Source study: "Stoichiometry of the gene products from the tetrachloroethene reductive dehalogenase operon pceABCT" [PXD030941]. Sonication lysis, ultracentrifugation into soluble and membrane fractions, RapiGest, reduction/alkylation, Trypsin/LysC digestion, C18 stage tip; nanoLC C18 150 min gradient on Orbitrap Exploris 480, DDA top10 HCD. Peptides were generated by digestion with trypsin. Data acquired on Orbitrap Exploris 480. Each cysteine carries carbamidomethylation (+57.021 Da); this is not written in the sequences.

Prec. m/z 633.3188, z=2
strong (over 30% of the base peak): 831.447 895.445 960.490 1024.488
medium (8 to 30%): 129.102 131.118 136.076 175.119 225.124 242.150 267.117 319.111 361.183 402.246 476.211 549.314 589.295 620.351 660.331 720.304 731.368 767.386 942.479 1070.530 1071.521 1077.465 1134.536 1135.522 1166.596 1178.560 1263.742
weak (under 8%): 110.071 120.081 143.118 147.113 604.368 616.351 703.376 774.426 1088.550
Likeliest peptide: IQEGAM(+15.99)AFLNR (prob. 0.99)
Precursor error: -0.3 ppm
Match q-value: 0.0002
Order not shown by the fragments: I1-Q2, G4-A5, L9-N10
Labelled peaks:
120.081 → immonium F
175.119 → y1+
225.124 → b2-NH3+
242.150 → b2+
402.246 → y3+
549.314 → y4+
620.351 → y5+
767.386 → y6+
774.426 → y7-CH4SO+
831.447 → y8-CH4SO+
895.445 → y8+
960.490 → y9-CH4SO+
1024.488 → y9+
1088.550 → y10-CH4SO+
1134.536 → y10-H2O+
1135.522 → y10-NH3+